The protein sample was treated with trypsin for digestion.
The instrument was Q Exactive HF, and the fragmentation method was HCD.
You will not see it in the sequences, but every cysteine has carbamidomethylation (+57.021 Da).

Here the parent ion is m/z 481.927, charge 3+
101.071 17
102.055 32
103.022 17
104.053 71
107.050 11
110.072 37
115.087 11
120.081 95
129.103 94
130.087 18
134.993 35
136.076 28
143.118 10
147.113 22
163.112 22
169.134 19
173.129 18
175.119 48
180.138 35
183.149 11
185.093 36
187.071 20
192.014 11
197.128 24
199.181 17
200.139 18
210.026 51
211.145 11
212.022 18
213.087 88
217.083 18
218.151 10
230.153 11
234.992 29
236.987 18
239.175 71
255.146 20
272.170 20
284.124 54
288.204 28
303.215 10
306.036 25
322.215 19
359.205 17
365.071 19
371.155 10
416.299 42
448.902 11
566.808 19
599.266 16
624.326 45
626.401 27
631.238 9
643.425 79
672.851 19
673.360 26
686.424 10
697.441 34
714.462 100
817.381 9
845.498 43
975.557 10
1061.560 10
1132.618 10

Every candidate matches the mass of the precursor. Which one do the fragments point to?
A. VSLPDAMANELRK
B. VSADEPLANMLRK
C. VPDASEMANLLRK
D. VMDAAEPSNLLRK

Choice C, VPDASEMANLLRK.

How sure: 0.99
Ions assigned: 102.055 -> immonium E | 104.053 -> immonium M | 129.103 -> y1-H2O | 130.087 -> y1-NH3 | 147.113 -> y1 | 169.134 -> a2 | 197.128 -> b2 | 200.139 -> y3-NH3(2+) | 284.124 -> internal PDA | 303.215 -> y2 | 322.215 -> y5(2+) | 371.155 -> internal PDAS | 416.299 -> y3 | 448.902 -> y12(3+) | 566.808 -> y10(2+) | 599.266 -> b6 | 624.326 -> y11(2+) | 626.401 -> y5-NH3 | 631.238 -> internal PDASEM | 643.425 -> y5 | 672.851 -> y12(2+) | 697.441 -> y6-NH3 | 714.462 -> y6 | 845.498 -> y7 | 1061.560 -> y9 | 1132.618 -> y10